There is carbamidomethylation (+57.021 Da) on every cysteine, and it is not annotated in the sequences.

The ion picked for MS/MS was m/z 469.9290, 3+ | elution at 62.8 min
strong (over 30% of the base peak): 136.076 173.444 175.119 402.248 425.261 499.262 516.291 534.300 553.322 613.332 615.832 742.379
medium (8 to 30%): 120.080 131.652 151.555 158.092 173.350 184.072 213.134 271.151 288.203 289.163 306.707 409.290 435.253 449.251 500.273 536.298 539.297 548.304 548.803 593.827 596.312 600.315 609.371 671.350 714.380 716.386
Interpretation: RVLEDEIQHLR
Estimated probability: 99%
Chemical formula: C60H102N20O19
Calculated mass: 1406.7630 Da
Mass error: +1.5 ppm
Bonds covered: 6 of 10
Organism: Mus musculus
Stretches of unproven order: R1-D5
Labelled peaks:
120.080 b2-NH3++
158.092 y1-NH3
175.119 y1
213.134 y3++
288.203 y2
425.261 y3
536.298 y4-NH3
553.322 y4
596.312 b5-NH3
613.332 b5
714.380 a6
742.379 b6

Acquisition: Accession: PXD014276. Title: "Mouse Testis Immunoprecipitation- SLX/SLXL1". Taxon: Mus musculus. Immunoprecipitation of SLX/SLXL1 from mouse testis lysate followed by mass spectrometry. Testes from wild type, Slx knockout, Slxl1 knockout and double knockout males were compared to identify interacting proteins. Sample conditions: material: testis lysate; treatment: SLX/SLXL1 antibody immunoprecipitation. Cleavage enzyme: trypsin. These are HCD spectra.